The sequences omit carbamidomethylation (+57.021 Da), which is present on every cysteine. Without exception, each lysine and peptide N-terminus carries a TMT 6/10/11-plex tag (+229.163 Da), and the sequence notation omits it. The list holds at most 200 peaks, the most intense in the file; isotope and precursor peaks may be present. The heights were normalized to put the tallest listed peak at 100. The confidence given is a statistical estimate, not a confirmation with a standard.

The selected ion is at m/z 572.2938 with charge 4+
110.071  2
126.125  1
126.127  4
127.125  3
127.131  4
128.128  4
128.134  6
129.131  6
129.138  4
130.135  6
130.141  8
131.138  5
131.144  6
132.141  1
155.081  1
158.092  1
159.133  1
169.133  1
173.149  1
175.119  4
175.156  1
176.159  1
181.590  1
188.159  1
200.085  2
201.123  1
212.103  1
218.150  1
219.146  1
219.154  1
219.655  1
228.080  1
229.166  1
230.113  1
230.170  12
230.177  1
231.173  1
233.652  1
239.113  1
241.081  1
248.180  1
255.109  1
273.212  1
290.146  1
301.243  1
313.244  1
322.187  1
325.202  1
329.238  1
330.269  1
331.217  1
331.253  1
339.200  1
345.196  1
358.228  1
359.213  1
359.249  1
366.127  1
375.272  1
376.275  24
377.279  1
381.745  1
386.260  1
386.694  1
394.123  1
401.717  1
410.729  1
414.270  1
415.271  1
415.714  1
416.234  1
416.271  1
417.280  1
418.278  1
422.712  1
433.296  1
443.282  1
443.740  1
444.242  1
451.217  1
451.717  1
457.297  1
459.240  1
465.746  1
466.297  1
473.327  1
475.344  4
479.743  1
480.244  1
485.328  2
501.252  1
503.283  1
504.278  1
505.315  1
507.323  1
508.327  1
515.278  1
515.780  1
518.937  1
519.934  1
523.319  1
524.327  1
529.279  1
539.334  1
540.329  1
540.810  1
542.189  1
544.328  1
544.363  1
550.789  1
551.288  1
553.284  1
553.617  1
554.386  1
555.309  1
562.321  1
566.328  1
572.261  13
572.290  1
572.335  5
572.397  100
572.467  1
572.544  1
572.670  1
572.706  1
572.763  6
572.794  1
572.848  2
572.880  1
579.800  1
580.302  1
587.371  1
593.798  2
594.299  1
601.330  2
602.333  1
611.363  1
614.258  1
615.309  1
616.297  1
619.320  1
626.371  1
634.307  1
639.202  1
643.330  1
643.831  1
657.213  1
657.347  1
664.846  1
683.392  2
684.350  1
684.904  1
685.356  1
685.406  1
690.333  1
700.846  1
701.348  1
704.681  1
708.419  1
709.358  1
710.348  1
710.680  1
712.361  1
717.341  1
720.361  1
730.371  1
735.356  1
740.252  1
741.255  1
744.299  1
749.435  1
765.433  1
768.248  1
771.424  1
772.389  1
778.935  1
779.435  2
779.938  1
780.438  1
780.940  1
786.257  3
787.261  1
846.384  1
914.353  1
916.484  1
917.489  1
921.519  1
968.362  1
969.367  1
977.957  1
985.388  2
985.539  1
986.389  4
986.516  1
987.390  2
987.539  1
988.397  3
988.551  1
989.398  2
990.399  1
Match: ADREEQVEVDREPTLDR (highly likely)
PTMs: only the fixed ones
Chemical formula: C91[13C]4H157N28[15N]O36
Matched intensity: 27%
Protein: General transcription factor 3C polypeptide 1 (GTF3C1, A0A0B8RSV3)
Neutral mass: 2285.146 Da
Order not fixed by the main ion series: A1-D2, R3-E5, T14-L15
Marked peaks: 175.119 = y(1) | 290.146 = y(2) | 504.278 = y(4) | 601.330 = y(5) | 730.371 = y(6) | 443.740 = y(7)(2+) | 501.252 = y(8)(2+) | 550.789 = y(9)(2+) | 615.309 = y(10)(2+) | 664.846 = y(11)(2+) | 416.234 = b(2) | 415.714 = b(5)(2+) | 479.743 = b(6)(2+) | 529.279 = b(7)(2+) | 593.798 = b(8)(2+) | 643.330 = b(9)(2+) | 700.846 = b(10)(2+) | 704.681 = b(16)(3+) | 158.092 = y(1)-NH3 | 712.361 = y(6)-H2O | 720.361 = y(12)-NH3(2+) | 555.309 = b(3)-NH3 | 684.350 = b(4)-NH3 | 273.212 = a(1) | 572.290 = parent(4+) | 230.170 = intact tag | 126.125 = reporter | 126.127 = reporter | 127.125 = reporter | 127.131 = reporter | 128.128 = reporter | 128.134 = reporter | 129.131 = reporter | 129.138 = reporter | 130.135 = reporter | 130.141 = reporter | 131.138 = reporter | 131.144 = reporter | 132.141 = reporter iso1 | 231.173 = intact tag iso1 | 444.242 = y(7)(2+) iso1 | 480.244 = b(6)(2+) iso1 | 551.288 = y(9)(2+) iso1 | 594.299 = b(8)(2+) iso1 | 602.333 = y(5) iso1 | 643.831 = b(9)(2+) iso1 | 685.356 = b(4)-NH3 iso1 | 701.348 = b(10)(2+) iso1

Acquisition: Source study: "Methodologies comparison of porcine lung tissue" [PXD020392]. This sample is of Sus scrofa domesticus origin. Sample conditions: material: lung tissue; tmt mix: control and hydrogen sulfide inhalation lung samples; fraction: fraction 4. Peptides were generated by digestion with trypsin. The mass spectrometer used was Orbitrap Fusion Lumos, with HCD as the fragmentation method.